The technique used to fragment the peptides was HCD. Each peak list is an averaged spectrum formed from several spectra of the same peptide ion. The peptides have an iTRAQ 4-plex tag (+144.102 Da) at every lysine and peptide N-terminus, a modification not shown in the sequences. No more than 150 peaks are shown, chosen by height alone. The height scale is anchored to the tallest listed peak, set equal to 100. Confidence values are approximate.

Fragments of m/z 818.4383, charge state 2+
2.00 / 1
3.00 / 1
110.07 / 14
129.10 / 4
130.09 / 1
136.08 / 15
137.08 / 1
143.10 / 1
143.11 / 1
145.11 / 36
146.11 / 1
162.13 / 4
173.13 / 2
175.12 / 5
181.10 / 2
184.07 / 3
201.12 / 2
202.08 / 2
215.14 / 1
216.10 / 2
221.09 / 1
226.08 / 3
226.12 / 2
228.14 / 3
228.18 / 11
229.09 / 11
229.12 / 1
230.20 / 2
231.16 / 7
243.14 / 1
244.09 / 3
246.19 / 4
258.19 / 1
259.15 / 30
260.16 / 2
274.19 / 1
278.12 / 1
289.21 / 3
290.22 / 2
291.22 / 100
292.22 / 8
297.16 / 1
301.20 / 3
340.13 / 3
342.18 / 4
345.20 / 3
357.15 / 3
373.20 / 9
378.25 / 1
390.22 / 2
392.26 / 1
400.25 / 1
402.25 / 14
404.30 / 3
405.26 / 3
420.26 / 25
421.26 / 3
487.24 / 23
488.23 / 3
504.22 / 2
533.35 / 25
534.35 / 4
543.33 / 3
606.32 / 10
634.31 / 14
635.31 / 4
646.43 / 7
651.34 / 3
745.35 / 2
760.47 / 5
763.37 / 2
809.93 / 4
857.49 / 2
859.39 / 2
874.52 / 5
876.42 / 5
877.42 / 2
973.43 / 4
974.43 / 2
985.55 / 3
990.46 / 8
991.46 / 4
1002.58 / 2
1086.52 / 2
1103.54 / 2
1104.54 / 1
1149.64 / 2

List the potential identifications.
NNNFQNNILEK
Confidence: 99%

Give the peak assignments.
145.11 [cleaved tag], 146.11 [cleaved tag M+1], 215.14 [LE-CO internal], 228.14 [NI internal], 229.09 [NN internal], 231.16 [a1], 243.14 [LE internal], 259.15 [b1], 260.16 [b1 M+1], 274.19 [y1-NH3], 291.22 [y1], 292.22 [y1 M+1], 342.18 [NNI internal], 345.20 [a2], 357.15 [QNN internal], 373.20 [b2], 402.25 [y2-H2O], 420.26 [y2], 421.26 [y2 M+1], 487.24 [b3], 504.22 [NNFQ internal], 533.35 [y3], 534.35 [y3 M+1], 606.32 [a4], 634.31 [b4], 635.31 [b4 M+1], 646.43 [y4], 745.35 [b5-NH3], 760.47 [y5], 809.93 [precursor-NH3++], 857.49 [y6-NH3], 859.39 [b6-NH3], 874.52 [y6], 876.42 [b6], 877.42 [b6 M+1], 973.43 [b7-NH3], 974.43 [b7-NH3 M+1], 985.55 [y7-NH3], 990.46 [b7], 991.46 [b7 M+1], 1002.58 [y7], 1086.52 [b8-NH3], 1103.54 [b8], 1104.54 [b8 M+1], 1149.64 [y8]

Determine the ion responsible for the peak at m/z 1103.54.
Peak m/z 1103.54 -> b8: the first 8 residues (NNNFQNNI), charge 1+.

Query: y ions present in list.
y1, y2, y3, y4, y5, y6, y7 and y8.

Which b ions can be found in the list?
b1, b2, b3, b4, b6, b7 and b8.